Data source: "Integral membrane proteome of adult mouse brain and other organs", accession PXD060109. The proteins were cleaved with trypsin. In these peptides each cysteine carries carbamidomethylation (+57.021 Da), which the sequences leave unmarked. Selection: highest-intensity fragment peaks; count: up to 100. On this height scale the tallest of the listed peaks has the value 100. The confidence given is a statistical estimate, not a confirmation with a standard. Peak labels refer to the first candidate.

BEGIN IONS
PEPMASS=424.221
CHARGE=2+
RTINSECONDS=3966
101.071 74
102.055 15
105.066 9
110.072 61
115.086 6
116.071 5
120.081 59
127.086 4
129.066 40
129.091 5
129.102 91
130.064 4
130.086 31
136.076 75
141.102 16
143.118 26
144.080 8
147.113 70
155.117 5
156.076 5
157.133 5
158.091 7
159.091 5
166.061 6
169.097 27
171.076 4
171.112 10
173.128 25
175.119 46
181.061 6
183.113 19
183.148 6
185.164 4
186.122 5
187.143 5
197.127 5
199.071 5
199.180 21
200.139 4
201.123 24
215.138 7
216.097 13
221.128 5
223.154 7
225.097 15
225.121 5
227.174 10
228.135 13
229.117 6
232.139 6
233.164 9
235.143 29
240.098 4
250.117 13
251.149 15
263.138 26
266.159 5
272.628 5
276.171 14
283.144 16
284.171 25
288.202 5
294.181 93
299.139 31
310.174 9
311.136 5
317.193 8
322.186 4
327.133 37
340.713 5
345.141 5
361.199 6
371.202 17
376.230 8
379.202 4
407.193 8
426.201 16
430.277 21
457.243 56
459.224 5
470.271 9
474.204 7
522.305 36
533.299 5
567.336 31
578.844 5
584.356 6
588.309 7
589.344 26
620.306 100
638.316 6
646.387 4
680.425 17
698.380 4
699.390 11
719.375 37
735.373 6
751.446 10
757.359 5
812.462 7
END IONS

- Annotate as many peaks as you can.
  147.11 y1, 294.18 y2, 457.24 y3, 620.31 y4, 719.38 y5, 129.07 b2, 228.14 b3, 129.10 y1-H2O, 130.09 y1-NH3, 276.17 y2-H2O, 101.07 a2, 200.14 a3, 426.20 int(VYY), 474.20 int(YYF), 120.08 immonium F, 136.08 immonium Y

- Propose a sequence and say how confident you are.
  GAVYYFK, firm, 98%

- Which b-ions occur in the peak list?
  b2 and b3.

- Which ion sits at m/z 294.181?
  The ion y2 accounts for m/z 294.181: the last 2 residues (FK), charge 1+.

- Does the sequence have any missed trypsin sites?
  Missed sites: 0.

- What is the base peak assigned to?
  Peak m/z 620.306 -> y4: the last 4 residues (YYFK), charge 1+.